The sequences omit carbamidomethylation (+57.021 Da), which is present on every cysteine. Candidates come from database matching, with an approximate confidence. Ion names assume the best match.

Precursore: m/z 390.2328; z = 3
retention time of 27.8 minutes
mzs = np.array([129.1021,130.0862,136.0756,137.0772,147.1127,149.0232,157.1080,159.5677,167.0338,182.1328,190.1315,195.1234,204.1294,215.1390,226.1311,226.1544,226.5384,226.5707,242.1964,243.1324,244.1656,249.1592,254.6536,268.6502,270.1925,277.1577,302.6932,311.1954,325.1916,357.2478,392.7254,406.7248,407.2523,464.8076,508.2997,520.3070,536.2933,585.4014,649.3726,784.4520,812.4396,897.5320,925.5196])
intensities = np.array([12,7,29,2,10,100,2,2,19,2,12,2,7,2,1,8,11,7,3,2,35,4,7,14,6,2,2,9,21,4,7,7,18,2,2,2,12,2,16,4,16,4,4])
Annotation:
147.11,y1 +K
244.17,y2 +P
357.25,y3 +I
812.44,b7
925.52,b8 +I
129.10,y1-H2O
130.09,y1-NH3
226.15,y2-H2O
897.53,a8
Top hit: ILDVLEEIPK (0.90)
Modified residues: none
Molecular formula: C54H93N11O17
Monoisotopic mass: 1167.6751 Da
Mass error: +1.3 ppm
Bonds covered: 3 of 9
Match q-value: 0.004
Order not fixed by the main ion series: I1-E7

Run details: Peptides were generated by digestion with trypsin. Instrument: Orbitrap Exploris 480.